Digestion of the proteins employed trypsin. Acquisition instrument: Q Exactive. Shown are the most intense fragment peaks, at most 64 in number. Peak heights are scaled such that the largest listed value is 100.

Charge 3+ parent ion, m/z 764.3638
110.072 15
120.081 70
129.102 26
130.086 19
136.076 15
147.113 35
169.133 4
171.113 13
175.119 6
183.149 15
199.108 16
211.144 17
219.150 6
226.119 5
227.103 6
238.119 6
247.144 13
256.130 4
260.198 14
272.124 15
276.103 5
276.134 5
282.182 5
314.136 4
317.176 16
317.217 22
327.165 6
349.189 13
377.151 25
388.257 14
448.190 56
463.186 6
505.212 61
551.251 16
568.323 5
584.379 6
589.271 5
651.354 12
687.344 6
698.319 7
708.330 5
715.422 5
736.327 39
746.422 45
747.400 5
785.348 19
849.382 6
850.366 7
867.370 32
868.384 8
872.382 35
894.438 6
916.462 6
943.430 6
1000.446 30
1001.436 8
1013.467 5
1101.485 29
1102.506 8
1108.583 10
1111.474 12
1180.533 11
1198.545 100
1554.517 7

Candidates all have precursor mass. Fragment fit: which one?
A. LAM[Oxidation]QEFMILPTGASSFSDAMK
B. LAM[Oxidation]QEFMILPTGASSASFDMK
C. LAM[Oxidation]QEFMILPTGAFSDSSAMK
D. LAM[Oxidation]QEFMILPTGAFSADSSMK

LAM[Oxidation]QEFMILPTGASSFSDAMK, option A.

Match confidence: 0.98
Marked peaks: 120.081 [immonium F], 129.102 [y1-H2O], 130.086 [y1-NH3], 147.113 [y1], 171.113 [int(PT-CO)], 183.149 [int(LP-CO)], 199.108 [int(PT)], 211.144 [int(LP)], 238.119 [int(PTG-H2O)], 256.130 [int(PTG)], 276.103 [int(M[Oxidation]Q)], 276.134 [y5++], 327.165 [int(PTGA)], 349.189 [y3], 551.251 [y5], 589.271 [b5], 698.319 [y6], 736.327 [b6], 785.348 [y7], 867.370 [b7], 872.382 [y8], 916.462 [b8-CH4SO], 943.430 [y9], 1000.446 [y10], 1101.485 [y11], 1180.533 [y12-H2O], 1198.545 [y12]